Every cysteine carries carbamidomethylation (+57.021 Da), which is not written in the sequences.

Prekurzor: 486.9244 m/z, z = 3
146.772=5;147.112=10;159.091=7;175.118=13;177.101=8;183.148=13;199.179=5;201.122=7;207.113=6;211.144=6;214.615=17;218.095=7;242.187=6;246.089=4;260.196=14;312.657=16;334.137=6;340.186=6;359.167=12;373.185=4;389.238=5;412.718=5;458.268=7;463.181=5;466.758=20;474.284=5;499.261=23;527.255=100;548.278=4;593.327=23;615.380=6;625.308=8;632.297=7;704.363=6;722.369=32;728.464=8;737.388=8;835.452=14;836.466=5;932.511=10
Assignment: DRSPAPLEGFEIK (0.99)
PTMs: none; Formula: C65H103N17O21; Monoisotopic mass: 1457.7514 Da; Error: -0.0 ppm; Explained intensity: 71%; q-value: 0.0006; Precursor neutral mass: 1457.751 Da; Order not fixed by the main ion series: D1-S3, P4-A5, G9-F10
Explained peaks: 147.112 = y1; 183.148 = int PL-28; 211.144 = int PL; 242.187 = y2-18; 260.196 = y2; 312.657 = b6^2; 334.137 = int EGF; 340.186 = int PLE; 359.167 = b3; 389.238 = y3; 463.181 = int EGFE; 466.758 = y8^2; 499.261 = a5; 527.255 = b5; 593.327 = y5; 704.363 = y6-18; 722.369 = y6; 737.388 = b7; 835.452 = y7; 932.511 = y8

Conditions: The sample comes from Arabidopsis thaliana. Digestion protease: trypsin.